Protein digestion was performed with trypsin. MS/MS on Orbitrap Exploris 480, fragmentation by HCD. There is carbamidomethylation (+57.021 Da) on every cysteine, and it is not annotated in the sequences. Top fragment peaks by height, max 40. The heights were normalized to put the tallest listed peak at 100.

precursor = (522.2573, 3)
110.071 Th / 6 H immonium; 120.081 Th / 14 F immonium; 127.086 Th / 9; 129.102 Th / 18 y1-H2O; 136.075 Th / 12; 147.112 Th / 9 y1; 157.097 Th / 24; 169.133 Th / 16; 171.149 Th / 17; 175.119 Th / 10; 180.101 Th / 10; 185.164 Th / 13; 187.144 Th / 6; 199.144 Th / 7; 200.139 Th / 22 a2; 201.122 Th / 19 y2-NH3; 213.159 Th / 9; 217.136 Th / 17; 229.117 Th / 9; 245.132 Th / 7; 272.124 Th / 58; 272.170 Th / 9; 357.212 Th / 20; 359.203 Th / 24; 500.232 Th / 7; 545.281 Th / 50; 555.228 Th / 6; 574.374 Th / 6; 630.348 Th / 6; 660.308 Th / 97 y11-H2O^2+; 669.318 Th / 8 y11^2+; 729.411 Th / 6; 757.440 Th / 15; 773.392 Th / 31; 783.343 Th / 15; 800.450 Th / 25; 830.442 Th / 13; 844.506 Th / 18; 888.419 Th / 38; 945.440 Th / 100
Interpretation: NITSCTHLLFCAK
Confidence: low
Neutral mass: 1563.750 Da
Probably co-isolated: VGDIDWSPR, charge 2, m/z 522.76; its peaks: b2 at 157.097, y1 at 175.119, b3 at 272.124, y2 at 272.170, y3 at 359.203, b5 at 500.232, y4 at 545.281, y6 at 773.392, y7 at 888.419, y8 at 945.440